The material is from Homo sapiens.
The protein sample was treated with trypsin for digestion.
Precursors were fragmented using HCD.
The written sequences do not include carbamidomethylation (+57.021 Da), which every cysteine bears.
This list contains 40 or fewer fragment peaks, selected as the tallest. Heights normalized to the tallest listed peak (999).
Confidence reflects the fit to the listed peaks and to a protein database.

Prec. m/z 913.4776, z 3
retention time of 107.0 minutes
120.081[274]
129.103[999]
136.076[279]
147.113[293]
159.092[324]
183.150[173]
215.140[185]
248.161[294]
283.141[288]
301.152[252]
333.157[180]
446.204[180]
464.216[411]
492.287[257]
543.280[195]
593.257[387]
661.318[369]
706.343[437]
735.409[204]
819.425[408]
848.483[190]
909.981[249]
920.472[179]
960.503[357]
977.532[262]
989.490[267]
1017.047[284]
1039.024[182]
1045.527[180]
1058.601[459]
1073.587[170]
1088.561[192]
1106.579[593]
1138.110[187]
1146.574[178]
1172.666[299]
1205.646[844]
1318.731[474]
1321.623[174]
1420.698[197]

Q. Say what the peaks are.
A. [(147.113, "y1 +K"), (248.161, "y2 +T"), (492.287, "y4 +LM"), (735.409, "y6 +KD"), (977.532, "y8 +EI"), (1106.579, "y9 +E"), (1205.646, "y10 +V"), (1318.731, "y11 +I"), (909.981, "y16 2+"), (960.503, "y17 2+ +T"), (1017.047, "y18 2+ +L"), (1073.587, "y19 2+ +L"), (1138.110, "y20 2+ +E"), (301.152, "b3 +DGK"), (464.216, "b4 +Y"), (593.257, "b5 +E"), (706.343, "b6 +L"), (819.425, "b7 +L"), (920.472, "b8 +T"), (1321.623, "b12"), (661.318, "b12 2+"), (1420.698, "b13 +V"), (129.103, "y1-H2O"), (1088.561, "y9-H2O"), (283.141, "b3-H2O"), (446.204, "b4-H2O"), (989.490, "b9-H2O"), (215.140, "LT internal"), (136.076, "imm(Y)")]

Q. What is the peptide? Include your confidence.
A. {"DGKYELLTSANEVIVEEIKDLMTK": "firm, 99%"}

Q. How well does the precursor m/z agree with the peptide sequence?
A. The calculated m/z comes out at 913.4771, for an error of +0.5 ppm.

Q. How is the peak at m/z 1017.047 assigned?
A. At m/z 1017.047: y18 2+, corresponding to the last 18 residues (LTSANEVIVEEIKDLMTK), charge 2+.

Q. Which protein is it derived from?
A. General transcription factor IIH subunit 3 (GTF2H3, Q13889), residues 98 to 121.